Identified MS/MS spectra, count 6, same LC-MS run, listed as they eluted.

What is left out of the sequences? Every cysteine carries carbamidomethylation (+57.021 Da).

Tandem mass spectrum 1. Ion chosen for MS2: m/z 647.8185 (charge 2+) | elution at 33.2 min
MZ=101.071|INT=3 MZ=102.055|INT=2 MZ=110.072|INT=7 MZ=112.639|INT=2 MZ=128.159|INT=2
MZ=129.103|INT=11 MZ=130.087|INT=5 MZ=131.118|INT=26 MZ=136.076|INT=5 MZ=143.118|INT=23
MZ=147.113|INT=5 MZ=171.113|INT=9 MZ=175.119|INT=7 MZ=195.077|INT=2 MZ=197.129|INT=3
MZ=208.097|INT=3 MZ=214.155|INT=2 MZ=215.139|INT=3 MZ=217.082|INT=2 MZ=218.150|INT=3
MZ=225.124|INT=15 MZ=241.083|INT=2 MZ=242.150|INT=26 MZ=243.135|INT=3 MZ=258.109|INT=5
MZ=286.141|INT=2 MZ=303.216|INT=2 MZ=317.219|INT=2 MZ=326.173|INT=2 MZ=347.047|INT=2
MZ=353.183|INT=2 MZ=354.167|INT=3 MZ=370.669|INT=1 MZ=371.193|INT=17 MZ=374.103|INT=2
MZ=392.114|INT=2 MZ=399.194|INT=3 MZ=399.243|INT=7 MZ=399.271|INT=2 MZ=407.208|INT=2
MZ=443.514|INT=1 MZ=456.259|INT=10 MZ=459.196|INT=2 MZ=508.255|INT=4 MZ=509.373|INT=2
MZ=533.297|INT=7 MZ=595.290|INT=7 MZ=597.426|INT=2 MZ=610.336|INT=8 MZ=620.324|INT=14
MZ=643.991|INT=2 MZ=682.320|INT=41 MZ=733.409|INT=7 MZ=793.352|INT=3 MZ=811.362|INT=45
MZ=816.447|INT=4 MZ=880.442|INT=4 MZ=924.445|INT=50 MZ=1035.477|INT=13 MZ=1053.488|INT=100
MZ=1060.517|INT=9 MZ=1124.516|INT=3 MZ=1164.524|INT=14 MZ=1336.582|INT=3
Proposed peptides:
1. LQELESSTMTR (very high, 99%)
Protein: Vigilin (A0A5K4FAU6) | Taxon: Schistosoma mansoni | Order taken from the database: L1-Q2, M9-T10
Identified fragments:
1053.488	y9
924.445	y8
811.362	y7
682.320	y6
242.150	b2
371.193	b3
225.124	b2-NH3
1164.524	y10-NH3
1035.477	y9-H2O
175.119	y1
595.290	y5
258.109	int(QE)
508.255	y4
243.135	int(EL)
354.167	b3-NH3
215.139	int(EL-CO)
793.352	y7-H2O
101.071	immonium Q
102.055	immonium E
214.155	a2
407.208	y3
353.183	b3-H2O
217.082	int(ES)

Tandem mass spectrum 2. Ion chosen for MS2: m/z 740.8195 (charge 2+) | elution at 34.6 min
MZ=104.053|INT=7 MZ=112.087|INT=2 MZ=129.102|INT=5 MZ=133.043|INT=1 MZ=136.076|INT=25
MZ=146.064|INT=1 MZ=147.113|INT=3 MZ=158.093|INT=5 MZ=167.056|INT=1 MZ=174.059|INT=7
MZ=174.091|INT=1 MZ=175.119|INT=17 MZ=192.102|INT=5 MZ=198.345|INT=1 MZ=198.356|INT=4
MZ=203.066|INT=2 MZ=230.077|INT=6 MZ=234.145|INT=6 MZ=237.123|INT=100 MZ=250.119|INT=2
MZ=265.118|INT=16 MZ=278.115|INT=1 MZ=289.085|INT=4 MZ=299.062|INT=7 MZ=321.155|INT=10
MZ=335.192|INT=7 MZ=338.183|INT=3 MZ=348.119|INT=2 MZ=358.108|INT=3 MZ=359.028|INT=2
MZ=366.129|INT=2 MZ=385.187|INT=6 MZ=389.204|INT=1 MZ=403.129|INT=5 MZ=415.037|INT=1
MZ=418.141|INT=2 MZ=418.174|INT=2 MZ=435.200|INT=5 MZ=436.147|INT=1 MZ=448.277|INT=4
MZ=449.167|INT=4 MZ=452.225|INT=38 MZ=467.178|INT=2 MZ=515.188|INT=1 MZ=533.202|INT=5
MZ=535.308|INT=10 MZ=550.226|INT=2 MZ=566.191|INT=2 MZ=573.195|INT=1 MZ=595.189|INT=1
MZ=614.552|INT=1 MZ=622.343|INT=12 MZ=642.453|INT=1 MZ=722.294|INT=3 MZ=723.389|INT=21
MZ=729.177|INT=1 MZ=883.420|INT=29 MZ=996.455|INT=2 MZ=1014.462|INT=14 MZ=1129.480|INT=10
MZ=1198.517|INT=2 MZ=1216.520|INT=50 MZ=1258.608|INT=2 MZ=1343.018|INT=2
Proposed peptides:
1. TYSDMCTSSLTSK (very high, 99%)
Protein: LTD domain-containing protein (A0A5K4FB57) | Taxon: Schistosoma mansoni | Order taken from the database: T1-Y2
Identified fragments:
237.123	a2
1216.520	y11
883.420	y8
136.076	immonium Y
723.389	y7
265.118	b2
1014.462	y9
622.343	y6
1129.480	y10
535.308	y5
335.192	y3
104.053	immonium M
234.145	y2
129.102	y1-H2O
448.277	y4
449.167	b4-H2O
147.113	y1
467.178	b4
348.119	int(YSD-H2O)
366.129	int(YSD)
1198.517	y11-H2O
203.066	int(SD)
996.455	y9-H2O
389.204	int(TSSL)
133.043	immonium C(cam)
436.147	int(CTSS)

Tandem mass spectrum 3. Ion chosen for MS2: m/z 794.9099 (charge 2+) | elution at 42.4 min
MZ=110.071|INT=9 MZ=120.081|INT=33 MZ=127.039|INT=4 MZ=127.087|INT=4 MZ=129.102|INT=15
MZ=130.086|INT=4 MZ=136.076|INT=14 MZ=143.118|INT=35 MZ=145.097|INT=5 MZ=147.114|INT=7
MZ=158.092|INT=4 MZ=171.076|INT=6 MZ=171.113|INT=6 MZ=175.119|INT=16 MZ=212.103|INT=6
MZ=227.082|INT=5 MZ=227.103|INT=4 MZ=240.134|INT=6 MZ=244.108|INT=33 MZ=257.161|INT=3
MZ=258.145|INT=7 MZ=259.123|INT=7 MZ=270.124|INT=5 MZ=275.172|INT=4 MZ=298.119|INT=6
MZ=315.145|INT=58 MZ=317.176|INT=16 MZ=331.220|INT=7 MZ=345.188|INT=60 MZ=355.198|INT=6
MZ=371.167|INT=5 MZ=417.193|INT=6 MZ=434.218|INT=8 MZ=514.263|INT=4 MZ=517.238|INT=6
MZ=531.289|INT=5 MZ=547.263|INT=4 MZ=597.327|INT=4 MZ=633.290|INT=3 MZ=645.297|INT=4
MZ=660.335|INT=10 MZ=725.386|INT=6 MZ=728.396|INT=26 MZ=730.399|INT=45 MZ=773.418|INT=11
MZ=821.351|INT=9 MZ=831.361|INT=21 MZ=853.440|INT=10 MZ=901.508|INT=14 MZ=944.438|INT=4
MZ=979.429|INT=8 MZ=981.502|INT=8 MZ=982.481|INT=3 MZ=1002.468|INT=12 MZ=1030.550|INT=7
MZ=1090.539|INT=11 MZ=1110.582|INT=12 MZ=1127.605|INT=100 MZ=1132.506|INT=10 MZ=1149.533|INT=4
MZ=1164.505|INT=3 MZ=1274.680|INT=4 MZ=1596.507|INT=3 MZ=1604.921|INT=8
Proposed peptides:
1. WGAFPEKLEQQQK (very high, 99%)
Protein: TGc domain-containing protein (A0A5K4F232) | Taxon: Schistosoma mansoni | Order taken from the database: W1-G2
Identified fragments:
1127.605	y9
315.145	b3
244.108	b2
120.081	immonium F
129.102	y1-H2O
901.508	y7
1110.582	y9-NH3
773.418	y6
660.335	y5
1030.550	y8
147.114	y1
258.145	y2-NH3
355.198	int(PEK)
725.386	int(PEKLEQ)
531.289	y4
275.172	y2
514.263	y4-NH3
130.086	y1-NH3
1274.680	y10
597.327	int(PEKLE)
257.161	y2-H2O

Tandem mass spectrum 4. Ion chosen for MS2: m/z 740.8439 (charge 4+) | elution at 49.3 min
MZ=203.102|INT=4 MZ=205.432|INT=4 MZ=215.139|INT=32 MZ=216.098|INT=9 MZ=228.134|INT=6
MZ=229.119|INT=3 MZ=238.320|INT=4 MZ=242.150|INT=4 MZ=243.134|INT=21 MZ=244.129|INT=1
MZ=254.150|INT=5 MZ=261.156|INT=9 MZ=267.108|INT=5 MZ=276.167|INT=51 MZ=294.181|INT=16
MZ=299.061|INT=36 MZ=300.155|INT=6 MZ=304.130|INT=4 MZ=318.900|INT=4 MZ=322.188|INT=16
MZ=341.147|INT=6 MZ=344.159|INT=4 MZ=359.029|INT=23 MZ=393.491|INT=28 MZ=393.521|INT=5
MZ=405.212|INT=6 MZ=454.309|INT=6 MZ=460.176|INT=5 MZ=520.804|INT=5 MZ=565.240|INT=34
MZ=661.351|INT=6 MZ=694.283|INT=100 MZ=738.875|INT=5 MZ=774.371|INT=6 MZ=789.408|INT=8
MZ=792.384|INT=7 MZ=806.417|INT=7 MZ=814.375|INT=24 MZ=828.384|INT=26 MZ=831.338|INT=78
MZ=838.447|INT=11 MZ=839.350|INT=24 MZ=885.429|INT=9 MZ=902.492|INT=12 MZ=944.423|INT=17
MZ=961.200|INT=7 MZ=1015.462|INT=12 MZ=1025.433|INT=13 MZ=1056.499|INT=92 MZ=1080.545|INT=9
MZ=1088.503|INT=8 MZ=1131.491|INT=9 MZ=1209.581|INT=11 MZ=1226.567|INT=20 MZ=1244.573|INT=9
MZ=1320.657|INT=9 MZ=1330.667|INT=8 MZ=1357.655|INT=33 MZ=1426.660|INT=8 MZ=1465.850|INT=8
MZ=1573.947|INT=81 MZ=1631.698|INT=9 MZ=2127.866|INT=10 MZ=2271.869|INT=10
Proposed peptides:
1. LEAERDNLDSTLKDTEDALHECETR (very high, 99%)
Protein: Paramyosin (A0A3Q0KEE5) | Taxon: Schistosoma mansoni | Order taken from the database: L1-E2, A3-N7, L8-D9, S10-T11, K13-D17, T24-R25
Identified fragments:
694.283	y5
1056.499	b9
831.338	y6
276.167	y2
565.240	y4
1357.655	b12
215.139	a2
828.384	b7
243.134	b2
1226.567	b11-H2O
944.423	y7
322.188	int(ALH)
1015.462	y8
1244.573	b11
792.384	b14-NH3^2
228.134	int(NL)
300.155	int(DAL)
405.212	y3
267.108	int(HE)
229.119	int(LD)
244.129	int(KD)

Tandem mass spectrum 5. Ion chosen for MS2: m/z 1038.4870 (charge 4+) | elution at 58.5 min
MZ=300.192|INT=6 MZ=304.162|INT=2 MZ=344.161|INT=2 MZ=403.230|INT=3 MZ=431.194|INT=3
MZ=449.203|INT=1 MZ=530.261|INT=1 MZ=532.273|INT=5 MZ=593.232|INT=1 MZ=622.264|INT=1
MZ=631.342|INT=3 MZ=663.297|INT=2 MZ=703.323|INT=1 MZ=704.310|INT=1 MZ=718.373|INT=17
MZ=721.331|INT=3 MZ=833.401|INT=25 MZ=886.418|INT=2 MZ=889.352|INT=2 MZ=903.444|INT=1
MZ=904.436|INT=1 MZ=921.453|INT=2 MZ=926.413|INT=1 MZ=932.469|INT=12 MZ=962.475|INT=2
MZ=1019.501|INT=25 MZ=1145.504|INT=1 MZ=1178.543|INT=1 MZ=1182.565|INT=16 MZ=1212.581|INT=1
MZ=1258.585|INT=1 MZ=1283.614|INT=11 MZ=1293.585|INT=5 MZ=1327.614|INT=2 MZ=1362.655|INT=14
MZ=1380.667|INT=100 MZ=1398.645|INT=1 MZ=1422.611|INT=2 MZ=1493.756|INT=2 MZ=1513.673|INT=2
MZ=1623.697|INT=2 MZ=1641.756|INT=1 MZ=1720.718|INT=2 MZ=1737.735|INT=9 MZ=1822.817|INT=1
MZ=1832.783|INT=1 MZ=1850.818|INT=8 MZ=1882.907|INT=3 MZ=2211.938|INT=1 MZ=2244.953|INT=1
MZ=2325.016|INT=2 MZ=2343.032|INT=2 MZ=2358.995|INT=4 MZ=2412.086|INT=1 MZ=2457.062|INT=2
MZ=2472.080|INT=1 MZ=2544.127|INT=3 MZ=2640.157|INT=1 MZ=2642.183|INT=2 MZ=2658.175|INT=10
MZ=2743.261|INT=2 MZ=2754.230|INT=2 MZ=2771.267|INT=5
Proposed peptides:
1. SLVFNCSLPGHDADKQLSEDESNNLPTYSVDSVEVER (very high, 99%)
Protein: Complement component 1 Q subcomponent-binding protein, mitochondrial (A0A5K4FBN8) | Taxon: Schistosoma mansoni | Order taken from the database: S1-V3, F4-C6, S7-L8, P9-H11, Q16-L17, S18-N23, E36-R37
Identified fragments:
1380.667	y12
1019.501	y9
833.401	y7
718.373	y6
1182.565	y10
1362.655	y12-H2O
932.469	y8
1283.614	y11
2658.175	b24
300.192	b3
2771.267	b25
532.273	y4
403.230	y3
2544.127	b23
721.331	b6
631.342	y5
1882.907	b17
1513.673	b14
2754.230	b25-NH3
1327.614	b12
2743.261	a25
921.453	b8
304.162	y2
1493.756	y13
663.297	int(PTYSVD)
1641.756	b15
449.203	int(PTYS)
2412.086	b22-H2O
2640.157	b24-H2O
593.232	int(PGHDAD)
1212.581	b11
704.310	b6-NH3
903.444	b8-H2O
703.323	b6-H2O
1398.645	b13

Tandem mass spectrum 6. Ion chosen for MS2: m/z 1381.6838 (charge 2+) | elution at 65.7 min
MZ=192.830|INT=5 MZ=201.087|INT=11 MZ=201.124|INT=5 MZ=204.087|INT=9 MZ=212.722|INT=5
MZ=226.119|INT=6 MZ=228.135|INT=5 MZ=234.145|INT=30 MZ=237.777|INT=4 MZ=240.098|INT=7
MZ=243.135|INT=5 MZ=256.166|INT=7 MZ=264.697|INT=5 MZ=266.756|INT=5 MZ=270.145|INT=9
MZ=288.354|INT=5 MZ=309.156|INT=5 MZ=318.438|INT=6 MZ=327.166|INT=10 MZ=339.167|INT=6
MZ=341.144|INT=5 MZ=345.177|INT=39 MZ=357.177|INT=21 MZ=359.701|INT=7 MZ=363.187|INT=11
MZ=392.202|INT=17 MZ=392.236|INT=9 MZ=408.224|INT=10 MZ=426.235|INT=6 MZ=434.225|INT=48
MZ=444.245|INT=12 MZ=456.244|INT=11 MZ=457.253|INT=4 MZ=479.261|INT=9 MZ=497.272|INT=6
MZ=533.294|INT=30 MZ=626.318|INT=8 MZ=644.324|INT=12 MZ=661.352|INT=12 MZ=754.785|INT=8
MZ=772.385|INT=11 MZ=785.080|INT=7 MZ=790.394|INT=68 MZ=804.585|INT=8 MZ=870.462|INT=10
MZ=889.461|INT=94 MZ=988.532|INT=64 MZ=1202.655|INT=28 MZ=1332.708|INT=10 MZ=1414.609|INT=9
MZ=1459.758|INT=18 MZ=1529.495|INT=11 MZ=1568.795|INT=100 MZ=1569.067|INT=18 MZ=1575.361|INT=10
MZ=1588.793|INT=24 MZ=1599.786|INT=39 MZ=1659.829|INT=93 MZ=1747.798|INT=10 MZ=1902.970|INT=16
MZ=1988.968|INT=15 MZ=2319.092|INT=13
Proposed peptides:
1. STVGVAEESGSVAEQETLVVEQVAESK (very high, 99%)
Order taken from the database: S1-G4, A6-E7, E8-S9, G10-V12, Q15-E16, T17-L18, S26-K27
Identified fragments:
889.461	y8
1659.829	y15
790.394	y7
988.532	y9
434.225	y4
345.177	b4
234.145	y2
533.294	y5
1202.655	y11
1588.793	y14
357.177	int(VEQ)
1459.758	y13
1902.970	y18
444.245	b5
644.324	b7
661.352	y6
456.244	int(VVEQ)
201.087	int(AE)
363.187	y3
772.385	y7-H2O
327.166	b4-H2O
270.145	b3-H2O
626.318	b7-H2O
256.166	int(VGV)
497.272	b6-H2O
426.235	b5-H2O
339.167	int(VEQ-H2O)
228.135	int(QV)
201.124	int(TV)

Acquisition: The sample material stems from Schistosoma mansoni. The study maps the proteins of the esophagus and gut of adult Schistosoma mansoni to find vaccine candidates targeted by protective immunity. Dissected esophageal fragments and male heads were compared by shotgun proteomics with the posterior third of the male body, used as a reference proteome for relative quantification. Recorded for this sample: material: esophageal fragment; time: adult, 45 days after mouse infection. Cleaved with trypsin.